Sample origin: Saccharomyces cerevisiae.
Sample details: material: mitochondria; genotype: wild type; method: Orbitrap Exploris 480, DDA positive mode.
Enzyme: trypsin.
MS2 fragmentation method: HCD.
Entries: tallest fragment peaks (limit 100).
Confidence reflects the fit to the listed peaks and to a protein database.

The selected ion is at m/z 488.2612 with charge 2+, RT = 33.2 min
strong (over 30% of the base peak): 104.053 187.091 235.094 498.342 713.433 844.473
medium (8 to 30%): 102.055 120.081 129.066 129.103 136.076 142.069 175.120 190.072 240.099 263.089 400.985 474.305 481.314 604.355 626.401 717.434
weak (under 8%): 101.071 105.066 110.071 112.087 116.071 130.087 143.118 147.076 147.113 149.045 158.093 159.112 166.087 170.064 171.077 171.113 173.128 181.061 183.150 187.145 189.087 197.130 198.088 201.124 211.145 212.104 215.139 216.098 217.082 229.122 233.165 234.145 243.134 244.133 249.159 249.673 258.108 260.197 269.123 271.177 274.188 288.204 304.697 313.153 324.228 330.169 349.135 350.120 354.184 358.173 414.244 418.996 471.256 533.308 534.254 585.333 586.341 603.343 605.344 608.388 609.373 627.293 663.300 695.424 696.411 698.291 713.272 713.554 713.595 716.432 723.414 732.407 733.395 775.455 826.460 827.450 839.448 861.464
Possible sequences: {"MMSQPLLR": "very strong, 99%"}
Mods: none; Molecular formula: C41H74N12O11S2; Monoisotopic mass: 974.5041 Da; Precursor error: +3.8 ppm; Matched intensity: 51%; Protein: Small ribosomal subunit protein mS26 (PET123, P17558); Protein positions: 159-166; Residues the ladder does not order: P5-L6
Peak assignments:
mz,ion
101.071,imm Q
104.053,imm M
112.087,imm R-NH3
158.093,y1-NH3
175.120,y1
183.150,PL-CO internal
198.088,SQ-H2O internal
211.145,PL internal
216.098,SQ internal
235.094,a2
249.673,y4^2
263.089,b2
271.177,y2-NH3
288.204,y2
313.153,SQP internal
324.228,PLL internal
350.120,b3
481.314,y4-NH3
498.342,y4
609.373,y5-NH3
626.401,y5
695.424,y6-H2O
696.411,y6-NH3
713.433,y6
826.460,y7-H2O
827.450,y7-NH3
844.473,y7